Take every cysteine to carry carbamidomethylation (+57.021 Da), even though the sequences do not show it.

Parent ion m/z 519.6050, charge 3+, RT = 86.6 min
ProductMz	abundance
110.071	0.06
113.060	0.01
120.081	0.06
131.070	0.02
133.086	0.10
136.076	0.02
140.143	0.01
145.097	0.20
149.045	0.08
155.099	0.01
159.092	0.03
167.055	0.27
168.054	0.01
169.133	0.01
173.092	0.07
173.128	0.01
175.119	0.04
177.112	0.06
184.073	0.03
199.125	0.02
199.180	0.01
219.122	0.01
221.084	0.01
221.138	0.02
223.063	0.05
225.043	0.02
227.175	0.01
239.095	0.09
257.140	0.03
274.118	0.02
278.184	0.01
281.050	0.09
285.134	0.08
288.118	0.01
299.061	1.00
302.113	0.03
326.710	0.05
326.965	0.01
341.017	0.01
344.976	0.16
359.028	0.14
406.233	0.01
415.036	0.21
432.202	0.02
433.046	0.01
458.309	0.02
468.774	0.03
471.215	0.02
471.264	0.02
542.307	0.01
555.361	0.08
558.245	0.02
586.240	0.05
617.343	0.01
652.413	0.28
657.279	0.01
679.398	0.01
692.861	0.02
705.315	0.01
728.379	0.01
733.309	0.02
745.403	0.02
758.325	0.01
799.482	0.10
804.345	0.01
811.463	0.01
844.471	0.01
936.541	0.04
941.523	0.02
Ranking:
* TADWFHFPPAVLR | 99%
Elemental formula: C76H105N19O17
Mass error: -0.3 ppm
Explained intensity: 30%
Backbone bonds with an ion: 10 of 12
Protein match: GMP synthase [glutamine-hydrolyzing] (A0A0F7SW37)
Location: 500-512
Organism: Phaffia rhodozyma
Precursor neutral mass: 1555.793 Da
Specificity: one end was not made by the enzyme
Order not fixed by the main ion series: A10-L12
Identified fragments: 110.07: Imm-H, 120.08: Imm-F, 145.10: a(2), 159.09: Imm-W, 173.09: b(2), 175.12: y(1), 278.18: y(5)++, 288.12: b(3), 326.71: y(6)++, 432.20: internal FHF, 458.31: y(4), 468.77: y(8)++, 471.22: internal WFH, 542.31: y(9)++, 555.36: y(5), 586.24: internal DWFH, 652.41: y(6), 692.86: y(11)++, 728.38: y(12)++, 758.33: b(6), 799.48: y(7), 936.54: y(8)

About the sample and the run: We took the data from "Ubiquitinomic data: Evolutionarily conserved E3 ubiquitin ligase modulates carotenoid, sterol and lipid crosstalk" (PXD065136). The sample was prepared from Phaffia rhodozyma. Digestion protease: trypsin. Measured on Q Exactive HF-X (HCD).